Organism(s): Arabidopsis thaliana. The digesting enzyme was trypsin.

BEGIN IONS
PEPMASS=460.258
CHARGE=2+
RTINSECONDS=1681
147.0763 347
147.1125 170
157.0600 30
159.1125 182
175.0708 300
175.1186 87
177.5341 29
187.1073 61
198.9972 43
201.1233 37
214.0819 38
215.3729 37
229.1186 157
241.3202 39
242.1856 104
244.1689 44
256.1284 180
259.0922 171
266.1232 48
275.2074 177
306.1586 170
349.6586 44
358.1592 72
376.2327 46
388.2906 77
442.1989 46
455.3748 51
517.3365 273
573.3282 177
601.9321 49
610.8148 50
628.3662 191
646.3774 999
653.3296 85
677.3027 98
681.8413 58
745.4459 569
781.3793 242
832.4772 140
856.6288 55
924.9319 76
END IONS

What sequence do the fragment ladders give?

In neutral form, the 2+ precursor at m/z 460.258 has a mass of 918.501 Da.

y ladder, read from the C-terminal end, beginning with water plus a proton (19.018):
y1 147.1125: +128.0947 = K
y2 275.2074: +128.0949 = K
y3 388.2906: +113.0832 = L/I
y4 517.3365: +129.0459 = E
y5 646.3774: +129.0409 = E
y6 745.4459: +99.0685 = V
y7 832.4772: +87.0313 = S
Intact peptide (MH+) less the final y ion: 87.03 = S

Matched peptide: SSVEELKK. Calculated mass: 918.502 Da. These steps cannot tell L from I.

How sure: very strong, 99%
Peaks accounted for: {"a2": 147.0763, "y1": 147.1125, "b2-18": 157.0600, "int SV-28": 159.1125, "b2": 175.0708, "int SV": 187.1073, "int VE-28": 201.1233, "int VE": 229.1186, "int LK": 242.1856, "b3-18": 256.1284, "int EE": 259.0922, "y2": 275.2074, "int VEE": 358.1592, "y3": 388.2906, "y4": 517.3365, "y5-18": 628.3662, "y5": 646.3774, "y6": 745.4459, "y7": 832.4772}